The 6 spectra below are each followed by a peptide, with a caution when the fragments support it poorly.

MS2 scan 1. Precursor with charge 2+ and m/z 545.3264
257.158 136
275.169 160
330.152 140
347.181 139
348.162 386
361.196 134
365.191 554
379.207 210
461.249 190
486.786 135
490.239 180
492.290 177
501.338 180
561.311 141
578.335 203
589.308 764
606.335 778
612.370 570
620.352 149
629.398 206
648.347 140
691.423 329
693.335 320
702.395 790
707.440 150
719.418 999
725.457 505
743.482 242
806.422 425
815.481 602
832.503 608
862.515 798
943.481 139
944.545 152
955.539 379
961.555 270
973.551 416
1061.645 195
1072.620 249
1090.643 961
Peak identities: y2 = 275.169 | b3-H2O = 347.181 | b3-NH3 = 348.162 | b3 = 365.191 | QHI internal = 379.207 | b4-NH3 = 461.249 | QHIQ(-17.03) internal = 490.239 | y4 = 501.338 | a5 = 561.311 | b5 = 589.308 | y5 = 612.370 | b6 = 702.395 | y6 = 725.457 | b7 = 815.481 | y7 = 862.515 | y8-NH3 = 973.551
Peptide: VQHIQ(-17.03)LLQK (35%)

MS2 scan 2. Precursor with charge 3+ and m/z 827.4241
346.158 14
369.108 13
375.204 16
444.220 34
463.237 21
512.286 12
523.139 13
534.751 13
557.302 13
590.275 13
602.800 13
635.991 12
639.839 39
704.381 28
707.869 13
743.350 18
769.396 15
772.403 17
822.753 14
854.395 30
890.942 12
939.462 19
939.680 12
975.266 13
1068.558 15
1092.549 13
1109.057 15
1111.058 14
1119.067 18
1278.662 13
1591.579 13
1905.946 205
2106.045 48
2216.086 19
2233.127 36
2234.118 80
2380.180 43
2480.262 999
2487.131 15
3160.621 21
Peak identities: b3 = 375.204 | b4-H2O = 444.220 | b5-H2O = 557.302 | y11^2 = 639.839 | y7 = 854.395 | y19-NH3^2 = 1109.057 | y11 = 1278.662 | y16 = 1905.946 | y18 = 2106.045 | y19-H2O = 2216.086 | y19 = 2234.118 | p = 2480.262
Peptide: VFQSLPHENKPLTLSNYQTNK + a sodium ion in place of a proton (+21.982 Da) (site open) (40%)

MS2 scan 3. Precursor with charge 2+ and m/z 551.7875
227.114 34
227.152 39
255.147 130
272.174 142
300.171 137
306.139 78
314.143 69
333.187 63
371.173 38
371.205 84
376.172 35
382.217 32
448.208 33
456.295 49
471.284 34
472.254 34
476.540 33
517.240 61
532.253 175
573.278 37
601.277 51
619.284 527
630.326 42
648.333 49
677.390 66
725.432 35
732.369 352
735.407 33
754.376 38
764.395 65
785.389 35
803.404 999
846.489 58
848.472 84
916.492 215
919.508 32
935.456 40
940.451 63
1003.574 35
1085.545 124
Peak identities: y2 = 227.114 | a2 = 272.174 | b2 = 300.171 | y3 = 314.143 | b3 = 371.205 | y5 = 532.253 | y6-H2O = 601.277 | y6 = 619.284 | y7 = 732.369 | y8-H2O = 785.389 | y8 = 803.404 | y9 = 916.492
Peptide: WLAISFASAH (99%)
Peptide ends: one end was not made by the enzyme

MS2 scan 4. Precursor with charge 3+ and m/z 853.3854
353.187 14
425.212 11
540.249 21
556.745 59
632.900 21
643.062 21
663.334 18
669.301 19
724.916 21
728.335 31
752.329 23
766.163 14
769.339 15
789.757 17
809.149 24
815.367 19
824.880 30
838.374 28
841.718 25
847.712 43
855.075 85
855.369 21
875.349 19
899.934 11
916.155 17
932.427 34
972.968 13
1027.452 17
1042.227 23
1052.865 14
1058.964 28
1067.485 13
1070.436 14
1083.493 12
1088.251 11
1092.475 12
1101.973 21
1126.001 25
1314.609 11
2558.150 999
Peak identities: b4 = 425.212 | b5 = 540.249 | y12^2 = 556.745 | y17^2 = 824.880 | y10 = 838.374 | p-NH3^3 = 847.712 | y21-NH3^2 = 1058.964 | y21^2 = 1067.485 | b21-NH3^2 = 1083.493 | b12-NH3 = 1314.609 | p = 2558.150
Peptide: VSTHDQELGHLNN(+0.98)HHGGSSSSGGSR (30%); VSTHDQELGHLN(+0.98)NHHGGSSSSGGSR (20%)

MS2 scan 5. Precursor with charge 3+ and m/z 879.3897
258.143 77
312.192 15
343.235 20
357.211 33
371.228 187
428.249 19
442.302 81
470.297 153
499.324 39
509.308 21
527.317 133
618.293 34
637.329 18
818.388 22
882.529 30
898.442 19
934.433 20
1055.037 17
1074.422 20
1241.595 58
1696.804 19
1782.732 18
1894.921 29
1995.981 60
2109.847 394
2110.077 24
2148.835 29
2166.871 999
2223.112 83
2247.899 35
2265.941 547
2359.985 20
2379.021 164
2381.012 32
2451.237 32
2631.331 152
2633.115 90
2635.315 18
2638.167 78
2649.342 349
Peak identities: b3 = 258.143 | a4 = 343.235 | b4 = 371.228 | a5 = 442.302 | b5 = 470.297 | a6 = 499.324 | b6-H2O = 509.308 | b6 = 527.317 | y5 = 618.293 | y15 = 1782.732 | y18 = 2109.847 | y19-H2O = 2148.835 | y19 = 2166.871 | y20-H2O = 2247.899 | y20 = 2265.941 | y21 = 2379.021
Peptide: SGIIVGPDDSAVDMDEC(+57.02)KEPDVC(+57.02)K (90%)
Peptide ends: one end was not made by the enzyme

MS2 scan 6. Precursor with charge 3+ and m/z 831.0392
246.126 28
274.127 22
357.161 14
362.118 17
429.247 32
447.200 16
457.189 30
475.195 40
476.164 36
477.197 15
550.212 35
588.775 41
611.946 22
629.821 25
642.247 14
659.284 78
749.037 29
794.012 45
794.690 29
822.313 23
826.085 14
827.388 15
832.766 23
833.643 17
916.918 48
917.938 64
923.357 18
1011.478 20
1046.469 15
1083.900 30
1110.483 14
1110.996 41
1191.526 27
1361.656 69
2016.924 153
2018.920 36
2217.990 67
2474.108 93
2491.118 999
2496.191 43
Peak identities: a2 = 246.126 | b2 = 274.127 | PQM internal = 357.161 | b4-H2O = 457.189 | b4 = 475.195 | y10^2 = 588.775 | b6-NH3 = 642.247 | b6 = 659.284 | y16^2 = 916.918 | y12 = 1361.656 | y18 = 2016.924 | y20 = 2217.990 | p = 2491.118
Peptide: LC(+57.02)NSPSPQMN(+0.98)GKPC(+57.02)EGEARETK (55%)

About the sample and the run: The sample was taken from Homo sapiens. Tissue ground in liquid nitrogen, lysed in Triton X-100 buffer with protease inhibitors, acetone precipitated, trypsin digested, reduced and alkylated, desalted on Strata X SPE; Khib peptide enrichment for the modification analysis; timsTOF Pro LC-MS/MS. Enzyme: trypsin. Acquisition instrument: timsTOF Pro. Where isotope peaks gave a fragment's charge, it was converted to its singly charged m/z.